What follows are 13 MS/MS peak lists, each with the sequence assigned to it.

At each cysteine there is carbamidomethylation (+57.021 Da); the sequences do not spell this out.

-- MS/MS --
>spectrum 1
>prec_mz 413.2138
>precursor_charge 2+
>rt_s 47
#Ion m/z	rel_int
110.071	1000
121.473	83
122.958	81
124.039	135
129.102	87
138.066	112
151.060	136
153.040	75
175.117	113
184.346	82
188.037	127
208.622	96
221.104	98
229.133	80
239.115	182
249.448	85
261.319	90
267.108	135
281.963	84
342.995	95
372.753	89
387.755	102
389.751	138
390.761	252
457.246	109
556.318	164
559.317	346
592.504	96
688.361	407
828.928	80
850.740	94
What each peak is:
175.117	y1 +R
559.317	y5
688.361	y6 +E
267.108	b2 +HE
229.133	y2-NH3
239.115	a2
110.071	imm. H
Assignment: HEAELAR [strong]

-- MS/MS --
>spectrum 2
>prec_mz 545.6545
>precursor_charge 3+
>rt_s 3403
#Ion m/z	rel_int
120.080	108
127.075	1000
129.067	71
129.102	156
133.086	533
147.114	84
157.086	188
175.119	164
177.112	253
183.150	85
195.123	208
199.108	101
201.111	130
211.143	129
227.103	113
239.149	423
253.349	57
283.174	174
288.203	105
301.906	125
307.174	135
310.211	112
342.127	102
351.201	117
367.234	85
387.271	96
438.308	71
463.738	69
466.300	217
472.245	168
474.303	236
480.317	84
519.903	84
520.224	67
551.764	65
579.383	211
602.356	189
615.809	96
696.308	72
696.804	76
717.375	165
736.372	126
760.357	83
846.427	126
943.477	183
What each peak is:
175.119	y1 +R
288.203	y2 +L
387.271	y3 +V
474.303	y4 +S
602.356	y5 +Q
717.375	y6 +D
846.427	y7 +E
943.477	y8 +P
472.245	y8++
211.143	b2 +IP
480.317	b5 +LVG
579.383	b6 +V
463.738	y8-NH3++
183.150	a2
310.211	internal-PLV
342.127	internal-PED
367.234	internal-PLVG
466.300	internal-PLVGV
Assignment: IPLVGVIPEDQSVLR [very strong]

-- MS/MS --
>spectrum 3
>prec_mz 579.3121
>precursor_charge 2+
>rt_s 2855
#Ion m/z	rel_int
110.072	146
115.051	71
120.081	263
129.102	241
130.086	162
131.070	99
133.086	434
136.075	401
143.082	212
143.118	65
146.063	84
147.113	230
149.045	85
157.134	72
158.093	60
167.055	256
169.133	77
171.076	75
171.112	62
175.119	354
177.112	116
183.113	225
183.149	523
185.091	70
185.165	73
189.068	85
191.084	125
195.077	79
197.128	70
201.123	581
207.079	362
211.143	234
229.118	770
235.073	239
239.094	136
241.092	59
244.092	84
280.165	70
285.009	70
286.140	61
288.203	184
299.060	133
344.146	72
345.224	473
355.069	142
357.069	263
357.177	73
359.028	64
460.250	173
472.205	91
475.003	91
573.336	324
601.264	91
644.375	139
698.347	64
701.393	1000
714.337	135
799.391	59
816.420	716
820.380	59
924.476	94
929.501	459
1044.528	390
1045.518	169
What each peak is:
175.119	y1 +R
345.224	y3 +AV
460.250	y4 +D
573.336	y5 +L
644.375	y6 +A
701.393	y7 +G
816.420	y8 +D
929.501	y9 +L
1044.528	y10 +D
229.118	b2 +ID
158.093	y1-NH3
799.391	y8-NH3
201.123	a2
143.118	internal-AV-CO
171.112	internal-AV
244.092	internal-DGA
286.140	internal-LDG
344.146	internal-DLD
357.177	internal-LDGA
Assignment: IDLDGALDAVR [very strong]

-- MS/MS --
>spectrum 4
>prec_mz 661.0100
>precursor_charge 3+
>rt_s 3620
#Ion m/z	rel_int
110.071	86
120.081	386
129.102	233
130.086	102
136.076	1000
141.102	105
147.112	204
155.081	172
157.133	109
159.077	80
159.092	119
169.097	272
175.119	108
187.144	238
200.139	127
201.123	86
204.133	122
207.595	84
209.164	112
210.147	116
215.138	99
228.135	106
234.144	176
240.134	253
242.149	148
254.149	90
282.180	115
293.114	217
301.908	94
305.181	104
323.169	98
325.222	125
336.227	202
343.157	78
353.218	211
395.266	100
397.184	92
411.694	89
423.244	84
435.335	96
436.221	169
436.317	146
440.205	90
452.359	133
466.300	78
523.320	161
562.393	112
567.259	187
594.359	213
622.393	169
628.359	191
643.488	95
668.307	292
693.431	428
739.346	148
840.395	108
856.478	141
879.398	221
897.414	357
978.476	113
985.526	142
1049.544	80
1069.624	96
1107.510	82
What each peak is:
147.112	y1 +K
234.144	y2 +S
305.181	y3 +A
436.221	y4 +M
567.259	y5 +M
668.307	y6 +T
739.346	y7 +A
840.395	y8 +T
897.414	y9 +G
169.097	b2 +AP
240.134	b3 +A
353.218	b4 +I
466.300	b5 +L
594.359	b6 +Q
693.431	b7 +V
856.478	b8 +Y
985.526	b9 +E
129.102	y1-H2O
130.086	y1-NH3
411.694	y8-H2O++
879.398	y9-H2O
440.205	y9-H2O++
978.476	y10-H2O
1107.510	y11-H2O
141.102	a2
325.222	a4
159.077	internal-GT
200.139	internal-QV-CO
228.135	internal-QV
242.149	internal-LQ
282.180	internal-PAI
293.114	internal-YE
395.266	internal-PAIL
523.320	internal-PAILQ
622.393	internal-PAILQV
136.076	imm. Y
Assignment: APAILQVYEVGTATMMASK [very strong]

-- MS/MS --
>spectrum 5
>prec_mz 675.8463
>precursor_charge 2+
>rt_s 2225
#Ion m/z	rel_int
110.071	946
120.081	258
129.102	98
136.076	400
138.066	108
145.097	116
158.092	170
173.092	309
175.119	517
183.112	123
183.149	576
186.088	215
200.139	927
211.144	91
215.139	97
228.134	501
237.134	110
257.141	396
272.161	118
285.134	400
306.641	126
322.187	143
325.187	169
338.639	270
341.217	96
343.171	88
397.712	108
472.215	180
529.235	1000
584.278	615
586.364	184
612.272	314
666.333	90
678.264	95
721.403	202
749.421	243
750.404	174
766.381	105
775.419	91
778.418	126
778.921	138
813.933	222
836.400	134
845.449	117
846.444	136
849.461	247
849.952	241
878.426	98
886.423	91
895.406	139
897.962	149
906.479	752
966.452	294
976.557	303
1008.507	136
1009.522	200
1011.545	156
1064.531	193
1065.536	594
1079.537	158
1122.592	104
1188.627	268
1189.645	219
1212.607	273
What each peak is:
175.119	y1 +R
766.381	y6
895.406	y7 +E
966.452	y8 +A
1079.537	y9 +L
173.092	b2 +TA
272.161	b3 +V
158.092	y1-NH3
343.171	y3-H2O
145.097	a2
136.076	imm. Y
Assignment: TAVLAEYELEGR [strong]

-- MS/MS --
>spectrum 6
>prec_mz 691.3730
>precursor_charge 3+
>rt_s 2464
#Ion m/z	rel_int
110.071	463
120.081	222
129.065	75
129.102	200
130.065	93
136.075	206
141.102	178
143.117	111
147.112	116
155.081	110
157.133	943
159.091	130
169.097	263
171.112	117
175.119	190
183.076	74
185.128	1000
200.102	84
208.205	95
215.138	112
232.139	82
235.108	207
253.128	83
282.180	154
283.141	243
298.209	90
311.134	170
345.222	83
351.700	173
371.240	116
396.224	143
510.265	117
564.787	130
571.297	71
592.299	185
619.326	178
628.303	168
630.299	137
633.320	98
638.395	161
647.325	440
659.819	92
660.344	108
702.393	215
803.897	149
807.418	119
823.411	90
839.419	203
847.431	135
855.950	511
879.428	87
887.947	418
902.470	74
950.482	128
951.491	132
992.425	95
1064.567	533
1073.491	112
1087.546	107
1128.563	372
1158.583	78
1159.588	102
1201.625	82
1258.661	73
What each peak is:
175.119	y1 +R
232.139	y2 +G
345.222	y3 +I
702.393	y6 +PM(ox)I
351.700	y6++
902.470	y8 +AE
1128.563	y10 +PE
564.787	y10++
633.320	y11++ +H
803.897	y14++ +NIN
839.419	y15++ +A
887.947	y16++ +P
592.299	y16+++
185.128	b2 +AI
298.209	b3 +I
638.395	y6-CH4SO
1064.567	y10-CH4SO
1201.625	y11-CH4SO
807.418	y15-CH4SO++
855.950	y16-CH4SO++
879.428	y16-NH3++
157.133	a2
282.180	internal-IPA
283.141	internal-PAN
396.224	internal-IPAN
510.265	internal-PANIN
647.325	internal-PANINH
110.071	imm. H
Assignment: AIIPANINHPEAEPM(ox)IIGR [very strong]

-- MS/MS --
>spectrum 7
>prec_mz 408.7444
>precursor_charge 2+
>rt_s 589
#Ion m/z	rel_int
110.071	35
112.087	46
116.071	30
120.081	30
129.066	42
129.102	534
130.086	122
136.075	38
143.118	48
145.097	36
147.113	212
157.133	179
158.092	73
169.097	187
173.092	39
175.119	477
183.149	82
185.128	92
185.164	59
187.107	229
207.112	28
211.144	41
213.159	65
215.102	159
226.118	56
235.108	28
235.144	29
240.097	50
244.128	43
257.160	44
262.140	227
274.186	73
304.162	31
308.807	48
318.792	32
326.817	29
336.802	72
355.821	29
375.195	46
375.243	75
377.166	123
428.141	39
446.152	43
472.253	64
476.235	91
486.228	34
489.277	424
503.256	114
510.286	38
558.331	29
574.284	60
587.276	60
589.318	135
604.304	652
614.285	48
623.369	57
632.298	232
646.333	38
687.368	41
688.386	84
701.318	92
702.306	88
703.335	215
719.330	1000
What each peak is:
147.113	y1 +K
262.140	y2 +D
377.166	y3 +D
476.235	y4 +V
589.318	y5 +I
688.386	y6 +V
129.102	y1-H2O
130.086	y1-NH3
244.128	y2-H2O
211.144	b2-NH3
Assignment: KVIVDDK [strong]

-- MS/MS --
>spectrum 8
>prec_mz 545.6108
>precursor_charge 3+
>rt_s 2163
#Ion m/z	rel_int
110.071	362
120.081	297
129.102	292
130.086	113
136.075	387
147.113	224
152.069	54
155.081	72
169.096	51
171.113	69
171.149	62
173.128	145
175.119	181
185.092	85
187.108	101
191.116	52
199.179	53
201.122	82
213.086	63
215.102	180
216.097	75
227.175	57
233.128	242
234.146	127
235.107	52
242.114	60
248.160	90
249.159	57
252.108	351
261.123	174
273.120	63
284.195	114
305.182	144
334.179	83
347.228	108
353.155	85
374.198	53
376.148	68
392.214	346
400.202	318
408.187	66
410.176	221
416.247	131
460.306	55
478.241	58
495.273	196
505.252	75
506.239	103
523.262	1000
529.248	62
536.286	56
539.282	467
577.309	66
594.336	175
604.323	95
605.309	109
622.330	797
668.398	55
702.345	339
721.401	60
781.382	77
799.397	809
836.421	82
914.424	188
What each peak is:
147.113	y1 +K
248.160	y2 +T
305.182	y3 +G
392.214	y4 +S
539.282	y5 +F
702.345	y6 +Y
799.397	y7 +P
400.202	y7++
914.424	y8 +D
252.108	b2 +HN
353.155	b3 +T
410.176	b4 +G
523.262	b5 +L
622.330	b6 +V
721.401	b7 +V
836.421	b8 +D
129.102	y1-H2O
130.086	y1-NH3
374.198	y4-H2O
781.382	y7-H2O
505.252	b5-H2O
506.239	b5-NH3
604.323	b6-H2O
605.309	b6-NH3
594.336	a6
171.113	internal-GL
185.092	internal-DP-CO
187.108	internal-VD-CO
213.086	internal-DP
215.102	internal-VD
216.097	internal-NT
233.128	internal-PY-CO
235.107	internal-FS
261.123	internal-PY
273.120	internal-NTG
376.148	internal-DPY
110.071	imm. H
120.081	imm. F
136.075	imm. Y
Assignment: HNTGLVVDPYFSGTK [very strong]

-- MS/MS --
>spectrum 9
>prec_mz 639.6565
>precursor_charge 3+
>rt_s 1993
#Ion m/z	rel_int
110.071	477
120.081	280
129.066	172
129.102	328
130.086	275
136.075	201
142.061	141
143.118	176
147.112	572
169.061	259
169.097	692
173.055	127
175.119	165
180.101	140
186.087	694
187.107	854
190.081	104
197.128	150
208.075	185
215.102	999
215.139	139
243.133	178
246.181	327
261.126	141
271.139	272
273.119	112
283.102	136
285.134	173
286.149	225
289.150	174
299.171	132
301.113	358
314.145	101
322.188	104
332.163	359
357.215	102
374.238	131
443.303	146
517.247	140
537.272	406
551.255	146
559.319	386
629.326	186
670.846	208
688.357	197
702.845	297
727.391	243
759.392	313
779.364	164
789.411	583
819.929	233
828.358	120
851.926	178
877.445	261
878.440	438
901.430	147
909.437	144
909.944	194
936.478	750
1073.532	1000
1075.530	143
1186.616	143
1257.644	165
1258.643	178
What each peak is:
147.112	y1 +K
246.181	y2 +V
374.238	y3 +Q
559.319	y5 +GQ
688.357	y6 +E
789.411	y7 +T
936.478	y8 +F
1073.532	y9 +H
537.272	y9++
1186.616	y10 +I
1257.644	y11 +A
629.326	y11++
702.845	y12++ +M(ox)
759.392	y13++ +L
851.926	y15++ +GQ
909.437	y16++ +D
215.102	b2 +VD
129.102	y1-H2O
130.086	y1-NH3
357.215	y3-NH3
670.846	y12-CH4SO++
727.391	y13-CH4SO++
819.929	y15-CH4SO++
877.445	y16-CH4SO++
187.107	a2
173.055	internal-DG
186.087	internal-GQ
261.126	internal-LM(ox)
285.134	internal-HF
299.171	internal-GQL
301.113	internal-DGQ
314.145	internal-GQQ
322.188	internal-AIH
332.163	internal-LM(ox)A
110.071	imm. H
120.081	imm. F
909.944	y16++ isotope
1258.643	y11 isotope
Assignment: VDGQLM(ox)AIHFTEGQQVK [strong]; alternatively VDGQLM(ox)ALHFTEGQQVK [very weak]
These differ only by I and L, which have the same mass.

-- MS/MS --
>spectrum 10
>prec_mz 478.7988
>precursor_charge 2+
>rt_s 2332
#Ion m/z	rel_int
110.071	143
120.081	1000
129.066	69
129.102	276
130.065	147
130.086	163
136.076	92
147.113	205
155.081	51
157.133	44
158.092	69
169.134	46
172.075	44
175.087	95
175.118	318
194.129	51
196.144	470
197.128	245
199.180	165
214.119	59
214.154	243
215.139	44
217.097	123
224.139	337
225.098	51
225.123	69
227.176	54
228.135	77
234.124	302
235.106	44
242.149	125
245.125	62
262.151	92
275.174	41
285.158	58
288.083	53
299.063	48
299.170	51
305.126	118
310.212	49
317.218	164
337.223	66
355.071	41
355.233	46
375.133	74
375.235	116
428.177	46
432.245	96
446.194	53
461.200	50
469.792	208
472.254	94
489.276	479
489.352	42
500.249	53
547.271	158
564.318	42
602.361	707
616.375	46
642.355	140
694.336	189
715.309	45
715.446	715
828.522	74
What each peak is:
175.118	y1 +R
262.151	y2 +S
375.235	y3 +L
489.276	y4 +N
602.361	y5 +I
715.446	y6 +I
828.522	y7 +L
242.149	b2 +QL
355.233	b3 +I
158.092	y1-NH3
245.125	y2-NH3
472.254	y4-NH3
224.139	b2-H2O
225.123	b2-NH3
337.223	b3-H2O
214.154	a2
469.792	precursor-H2O++
199.180	internal-LI-CO
227.176	internal-LI
228.135	internal-IN
Assignment: QLIINLSR [very strong]

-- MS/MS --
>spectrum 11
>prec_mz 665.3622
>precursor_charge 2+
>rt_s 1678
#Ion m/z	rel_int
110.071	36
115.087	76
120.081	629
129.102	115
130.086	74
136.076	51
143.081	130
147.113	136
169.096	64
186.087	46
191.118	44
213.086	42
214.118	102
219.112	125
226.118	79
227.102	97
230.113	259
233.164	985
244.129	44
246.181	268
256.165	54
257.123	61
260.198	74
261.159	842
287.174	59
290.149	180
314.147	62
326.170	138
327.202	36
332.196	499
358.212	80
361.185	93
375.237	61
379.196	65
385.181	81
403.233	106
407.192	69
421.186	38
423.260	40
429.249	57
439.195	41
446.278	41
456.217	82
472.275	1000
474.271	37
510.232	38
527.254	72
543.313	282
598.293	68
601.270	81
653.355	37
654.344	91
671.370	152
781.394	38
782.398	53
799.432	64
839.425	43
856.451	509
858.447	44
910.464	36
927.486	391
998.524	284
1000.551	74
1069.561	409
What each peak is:
147.113	y1 +K
246.181	y2 +V
472.275	y4 +PE
543.313	y5 +A
671.370	y6 +Q
799.432	y7 +Q
856.451	y8 +G
927.486	y9 +A
998.524	y10 +A
1069.561	y11 +A
261.159	b2 +LF
332.196	b3 +A
403.233	b4 +A
474.271	b5 +A
858.447	b9
129.102	y1-H2O
130.086	y1-NH3
653.355	y6-H2O
654.344	y6-NH3
782.398	y7-NH3
839.425	y8-NH3
910.464	y9-NH3
233.164	a2
375.237	a4
446.278	a5
115.087	internal-AA-CO
143.081	internal-AA
169.096	internal-AP
186.087	internal-GQ
191.118	internal-FA-CO
214.118	internal-AAA
219.112	internal-FA
227.102	internal-PE
257.123	internal-QQ
290.149	internal-FAA
314.147	internal-GQQ
326.170	internal-PEV
361.185	internal-FAAA
385.181	internal-AGQQ
120.081	imm. F
Assignment: LFAAAGQQAPEVK [very strong]

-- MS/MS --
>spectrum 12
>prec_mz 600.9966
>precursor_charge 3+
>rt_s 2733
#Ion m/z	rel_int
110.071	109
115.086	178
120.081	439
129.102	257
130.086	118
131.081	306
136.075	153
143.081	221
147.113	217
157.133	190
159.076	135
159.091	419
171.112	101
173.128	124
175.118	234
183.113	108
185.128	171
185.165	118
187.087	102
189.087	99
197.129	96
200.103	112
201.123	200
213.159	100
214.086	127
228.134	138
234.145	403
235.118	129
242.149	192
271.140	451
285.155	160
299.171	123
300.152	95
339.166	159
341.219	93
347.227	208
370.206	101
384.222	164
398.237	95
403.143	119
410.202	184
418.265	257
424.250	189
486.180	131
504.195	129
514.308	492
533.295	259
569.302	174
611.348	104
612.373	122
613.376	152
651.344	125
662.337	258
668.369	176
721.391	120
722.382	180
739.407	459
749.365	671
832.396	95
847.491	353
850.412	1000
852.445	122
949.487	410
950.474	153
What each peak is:
147.113	y1 +K
234.145	y2 +S
347.227	y3 +L
418.265	y4 +A
533.295	y5 +D
662.337	y6 +E
749.365	y7 +S
850.412	y8 +T
949.487	y9 +V
143.081	b2 +AA
271.140	b3 +Q
384.222	b4 +L
569.302	b6 +QG
668.369	b7 +V
739.407	b8 +A
129.102	y1-H2O
130.086	y1-NH3
201.123	y4-NH3++
832.396	y8-H2O
651.344	b7-NH3
721.391	b8-H2O
722.382	b8-NH3
115.086	a2
157.133	internal-AI-CO
171.112	internal-VA
185.128	internal-AI
185.165	internal-IV-CO
189.087	internal-TS
200.103	internal-AQ
213.159	internal-IV
228.134	internal-GVA
242.149	internal-QL
285.155	internal-QGV
299.171	internal-LQG
300.152	internal-DAL
341.219	internal-GVAI
370.206	internal-QLQ
398.237	internal-LQGV
403.143	internal-SEDA
Assignment: AAQLQGVAIVTSEDALSK [very strong]

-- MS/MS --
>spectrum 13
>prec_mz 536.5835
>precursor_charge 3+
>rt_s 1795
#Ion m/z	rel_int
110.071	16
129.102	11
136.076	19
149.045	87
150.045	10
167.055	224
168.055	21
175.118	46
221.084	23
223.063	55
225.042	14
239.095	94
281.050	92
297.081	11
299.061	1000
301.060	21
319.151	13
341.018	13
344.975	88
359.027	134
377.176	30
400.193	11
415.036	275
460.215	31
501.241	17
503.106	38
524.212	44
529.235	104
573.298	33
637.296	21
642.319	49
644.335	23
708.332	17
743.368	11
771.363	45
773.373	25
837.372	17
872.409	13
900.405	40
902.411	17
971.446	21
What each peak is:
175.118	y1 +R
377.176	y3 +SD
524.212	y4 +M(ox)
637.296	y5 +L
319.151	y5++
708.332	y6 +A
837.372	y7 +E
400.193	b3 +REN
529.235	b4 +E
642.319	b5 +L
771.363	b6 +E
900.405	b7 +E
971.446	b8 +A
460.215	y4-CH4SO
573.298	y5-CH4SO
644.335	y6-CH4SO
773.373	y7-CH4SO
501.241	a4
743.368	a6
872.409	a7
Assignment: RENELEEALM(ox)SDR [very strong]

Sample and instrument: Cleavage enzyme: trypsin. The peptide ions were fragmented by HCD; the mass spectrometer was Q Exactive.